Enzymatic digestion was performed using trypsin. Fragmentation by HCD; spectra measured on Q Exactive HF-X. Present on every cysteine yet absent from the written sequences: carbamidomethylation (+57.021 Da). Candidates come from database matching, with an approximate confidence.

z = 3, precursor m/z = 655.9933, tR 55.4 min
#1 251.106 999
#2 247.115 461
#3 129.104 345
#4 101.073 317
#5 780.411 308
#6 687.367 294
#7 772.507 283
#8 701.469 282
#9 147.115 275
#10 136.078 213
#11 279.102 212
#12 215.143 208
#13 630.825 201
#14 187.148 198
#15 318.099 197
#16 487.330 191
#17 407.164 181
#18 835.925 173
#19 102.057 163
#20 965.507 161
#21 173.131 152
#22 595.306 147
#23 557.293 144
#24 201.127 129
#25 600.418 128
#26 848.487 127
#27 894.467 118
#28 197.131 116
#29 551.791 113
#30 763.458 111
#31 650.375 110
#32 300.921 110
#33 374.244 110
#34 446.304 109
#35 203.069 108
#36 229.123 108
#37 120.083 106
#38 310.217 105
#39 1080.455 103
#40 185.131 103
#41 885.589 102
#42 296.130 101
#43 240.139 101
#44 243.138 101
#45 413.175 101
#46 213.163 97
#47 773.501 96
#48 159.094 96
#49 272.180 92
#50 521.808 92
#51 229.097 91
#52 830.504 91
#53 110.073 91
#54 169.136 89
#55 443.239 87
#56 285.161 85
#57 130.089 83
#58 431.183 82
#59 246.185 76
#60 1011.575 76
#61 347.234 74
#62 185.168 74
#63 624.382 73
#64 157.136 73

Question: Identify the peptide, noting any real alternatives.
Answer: DYQWLASHADAFDVTVK, probability 0.99

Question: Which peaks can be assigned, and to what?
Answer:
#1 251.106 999 [a(2)]
#2 247.115 461 [?]
#3 129.104 345 [y(1)-H2O]
#4 101.073 317 [immonium Q]
#5 780.411 308 [y(14)^2]
#6 687.367 294 [y(13)^2]
#7 772.507 283 [?]
#8 701.469 282 [?]
#9 147.115 275 [y(1)]
#10 136.078 213 [immonium Y]
#11 279.102 212 [b(2)]
#12 215.143 208 [y(4)-NH3^2]
#13 630.825 201 [y(12)^2]
#14 187.148 198 [?]
#15 318.099 197 [?]
#16 487.330 191 [?]
#17 407.164 181 [b(3)]
#18 835.925 173 [y(15)-NH3^2]
#19 102.057 163 [?]
#20 965.507 161 [y(9)]
#21 173.131 152 [int. VT-CO]
#22 595.306 147 [y(11)^2]
#23 557.293 144 [?]
#24 201.127 129 [int. VT]
#25 600.418 128 [?]
#26 848.487 127 [?]
#27 894.467 118 [y(8)]
#28 197.131 116 [?]
#29 551.791 113 [y(10)^2]
#30 763.458 111 [?]
#31 650.375 110 [?]
#32 300.921 110 [?]
#33 374.244 110 [?]
#34 446.304 109 [y(4)]
#35 203.069 108 [?]
#36 229.123 108 [?]
#37 120.083 106 [immonium F]
#38 310.217 105 [?]
#39 1080.455 103 [?]
#40 185.131 103 [int. LA]
#41 885.589 102 [?]
#42 296.130 101 [?]
#43 240.139 101 [?]
#44 243.138 101 [?]
#45 413.175 101 [?]
#46 213.163 97 [?]
#47 773.501 96 [?]
#48 159.094 96 [immonium W]
#49 272.180 92 [?]
#50 521.808 92 [?]
#51 229.097 91 [?]
#52 830.504 91 [?]
#53 110.073 91 [immonium H]
#54 169.136 89 [?]
#55 443.239 87 [?]
#56 285.161 85 [?]
#57 130.089 83 [y(1)-NH3]
#58 431.183 82 [?]
#59 246.185 76 [y(2)]
#60 1011.575 76 [?]
#61 347.234 74 [y(3)]
#62 185.168 74 [?]
#63 624.382 73 [?]
#64 157.136 73 [int. LA-CO]
Likely co-fragmented peptide: EKEGYSQEELATILNLK, 3+, precursor 655.69. Ions: y(3) = 374.244 | y(4) = 487.330 | y(5) = 600.418 | y(6) = 701.469 | y(7) = 772.507 | y(8) = 885.589